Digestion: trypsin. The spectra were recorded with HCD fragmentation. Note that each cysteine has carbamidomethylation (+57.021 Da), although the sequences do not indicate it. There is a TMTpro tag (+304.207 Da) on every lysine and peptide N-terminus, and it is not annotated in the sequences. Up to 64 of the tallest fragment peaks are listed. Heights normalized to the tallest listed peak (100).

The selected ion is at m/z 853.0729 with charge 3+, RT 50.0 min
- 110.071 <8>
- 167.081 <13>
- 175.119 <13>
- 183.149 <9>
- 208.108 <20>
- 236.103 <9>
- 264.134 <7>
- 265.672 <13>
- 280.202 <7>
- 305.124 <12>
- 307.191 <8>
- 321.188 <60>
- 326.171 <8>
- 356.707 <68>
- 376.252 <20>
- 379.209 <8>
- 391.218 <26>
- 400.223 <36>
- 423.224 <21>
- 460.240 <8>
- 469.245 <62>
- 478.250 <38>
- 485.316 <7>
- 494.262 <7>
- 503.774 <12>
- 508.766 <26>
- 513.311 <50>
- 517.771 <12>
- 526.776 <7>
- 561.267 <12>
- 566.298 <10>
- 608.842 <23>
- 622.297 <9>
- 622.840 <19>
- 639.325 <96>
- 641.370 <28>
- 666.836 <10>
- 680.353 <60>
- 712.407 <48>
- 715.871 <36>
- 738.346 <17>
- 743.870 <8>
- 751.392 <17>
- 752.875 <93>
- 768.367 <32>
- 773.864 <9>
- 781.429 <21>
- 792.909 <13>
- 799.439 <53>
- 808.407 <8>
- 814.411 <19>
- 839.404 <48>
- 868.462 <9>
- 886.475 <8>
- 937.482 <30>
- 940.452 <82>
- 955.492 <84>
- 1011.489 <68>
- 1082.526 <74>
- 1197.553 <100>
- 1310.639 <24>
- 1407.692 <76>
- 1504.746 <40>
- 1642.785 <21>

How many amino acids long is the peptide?
A total of 21 residues.

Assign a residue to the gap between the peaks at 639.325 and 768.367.
The gap amounts to 129.042; the matching residue is glutamate (E) at residue mass 129.043.

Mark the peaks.
175.119 -> y1 | 379.209 -> y3 | 639.325 -> y5 | 768.367 -> y6 | 839.404 -> y7 | 940.452 -> y8 | 1011.489 -> y9 | 1082.526 -> y10 | 1197.553 -> y11 | 1310.639 -> y12 | 1407.692 -> y13 | 1504.746 -> y14 | 752.875 -> y14++ | 376.252 -> b1 | 513.311 -> b2 | 641.370 -> b3 | 321.188 -> b3++ | 712.407 -> b4 | 356.707 -> b4++ | 799.439 -> b5 | 400.223 -> b5++ | 886.475 -> b6 | 738.346 -> b11++ | 773.864 -> b12++ | 622.297 -> y5-NH3 | 743.870 -> y14-H2O++ | 781.429 -> b5-H2O | 391.218 -> b5-H2O++ | 868.462 -> b6-H2O | 955.492 -> b7-H3PO4 | 478.250 -> b7-H3PO4++ | 526.776 -> b8-H3PO4++ | 485.316 -> a2 | 326.171 -> int. PID | 423.224 -> int. PPID | 494.262 -> int. PPIDA | 110.071 -> immonium H

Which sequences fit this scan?
AHQASSS(+79.97)PPIDAATAEPYGFR, probability 98%

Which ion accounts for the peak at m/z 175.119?
mz=175.119; ion=y1; description=the last residue (R), charge 1+

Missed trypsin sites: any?
No site was missed.

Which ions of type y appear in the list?
y1, y3, y5, y6, y7, y8, y9, y10, y11, y12, y13 and y14.

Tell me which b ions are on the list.
b1, b2, b3, b4, b5, b6, b11 and b12.